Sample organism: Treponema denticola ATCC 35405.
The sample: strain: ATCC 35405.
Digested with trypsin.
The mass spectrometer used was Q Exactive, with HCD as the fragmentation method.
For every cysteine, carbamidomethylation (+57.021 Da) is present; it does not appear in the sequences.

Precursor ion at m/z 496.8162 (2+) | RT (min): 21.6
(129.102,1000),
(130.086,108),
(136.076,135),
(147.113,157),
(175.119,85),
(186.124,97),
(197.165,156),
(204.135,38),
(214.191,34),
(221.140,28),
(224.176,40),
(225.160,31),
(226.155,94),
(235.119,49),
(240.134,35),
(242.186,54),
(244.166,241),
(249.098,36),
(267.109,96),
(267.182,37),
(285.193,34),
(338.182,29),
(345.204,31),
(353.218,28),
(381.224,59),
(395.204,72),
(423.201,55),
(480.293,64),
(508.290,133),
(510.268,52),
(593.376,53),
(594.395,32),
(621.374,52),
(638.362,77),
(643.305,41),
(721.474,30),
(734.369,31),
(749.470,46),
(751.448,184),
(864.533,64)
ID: KILKEHPK
Estimated probability: 0.99
Competing matches: -
Theoretical neutral mass: 991.6179 Da
Mass error: -0.0 ppm
Explained intensity: 67%
Backbone bonds with an ion: 7 of 7
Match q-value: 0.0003
Protein match: Phenylalanine--tRNA ligase beta subunit (pheT, Q73LD8)
Protein positions: 199-206
Observed mass: 991.618 Da
Order taken from the database: none
Explained peaks: 129.10 [y1-H2O], 244.17 [y2], 751.45 [y6], 147.11 [y1], 508.29 [internal LKEH], 130.09 [y1-NH3], 226.16 [y2-H2O], 638.36 [y5], 395.20 [internal KEH], 864.53 [y7], 381.22 [y3], 242.19 [b2], 510.27 [y4], 749.47 [b6], 224.18 [b2-H2O], 214.19 [a2], 594.40 [b5-H2O], 225.16 [b2-NH3], 721.47 [a6]